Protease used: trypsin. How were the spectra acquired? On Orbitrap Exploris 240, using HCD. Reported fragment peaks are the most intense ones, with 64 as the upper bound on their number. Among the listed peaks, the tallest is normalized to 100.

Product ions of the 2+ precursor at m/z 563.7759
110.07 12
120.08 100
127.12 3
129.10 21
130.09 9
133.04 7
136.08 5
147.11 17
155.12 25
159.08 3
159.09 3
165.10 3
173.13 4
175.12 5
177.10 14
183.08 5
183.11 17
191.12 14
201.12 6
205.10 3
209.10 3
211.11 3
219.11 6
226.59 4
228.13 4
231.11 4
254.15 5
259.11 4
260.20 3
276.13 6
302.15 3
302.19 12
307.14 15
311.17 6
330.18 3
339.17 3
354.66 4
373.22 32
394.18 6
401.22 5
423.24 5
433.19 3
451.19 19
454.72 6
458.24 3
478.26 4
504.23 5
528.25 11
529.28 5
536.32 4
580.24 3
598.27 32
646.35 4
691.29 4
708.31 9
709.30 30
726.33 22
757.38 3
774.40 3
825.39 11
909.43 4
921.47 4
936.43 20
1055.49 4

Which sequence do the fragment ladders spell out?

Since the precursor at m/z 563.7759 has charge 2+, its neutral mass is 1125.537 Da.

y series, read from the C-terminus, starting from water plus a proton (19.018):
y1 147.11: +128.09 = K
y2 307.14: +160.03 = C(+57.02)
y3 394.18: +87.04 = S
y4 451.19: +57.01 = G
y5 598.27: +147.08 = F
y6 726.33: +128.06 = Q
y7 825.39: +99.06 = V
Last y ion to whole peptide (MH+): 301.15 = residues not identified by this step

b ladder from the N-terminus, baseline proton = 1.007:
b2 219.11: +218.10 = possibly A + F (order not shown)
b3 302.15: +83.04 = T(-18.01)
b4 401.22: +99.07 = V
b5 529.28: +128.06 = Q

Reading, N- to C-terminus: <gap 218.10>T[Dehydrated]VQFGSC[Carbamidomethyl]K (unresolved stretches are given as masses).

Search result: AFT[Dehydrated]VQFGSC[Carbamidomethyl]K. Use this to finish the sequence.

218.10 = AF (calculated 218.106)
Calculated mass 1125.528 Da; observed 1125.537 Da.

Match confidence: 90%
Annotation: {"147.11": "y1", "307.14": "y2", "394.18": "y3", "451.19": "y4", "598.27": "y5", "726.33": "y6", "825.39": "y7", "454.72": "y8 2+", "528.25": "y9 2+", "219.11": "b2", "302.15": "b3", "401.22": "b4", "529.28": "b5", "129.10": "y1-H2O", "130.09": "y1-NH3", "433.19": "y4-H2O", "708.31": "y6-H2O", "709.30": "y6-NH3", "354.66": "y6-H2O 2+", "191.12": "a2", "373.22": "a4", "155.12": "int T[Dehydrated]V-CO", "165.10": "int T[Dehydrated]V-H2O", "177.10": "int FG-CO", "183.11": "int T[Dehydrated]V", "205.10": "int FG", "228.13": "int VQ", "231.11": "int FT[Dehydrated]", "276.13": "int QF", "311.17": "int T[Dehydrated]VQ", "330.18": "int FT[Dehydrated]V", "458.24": "int FT[Dehydrated]VQ", "120.08": "Imm-F", "133.04": "Imm-C(cam)"}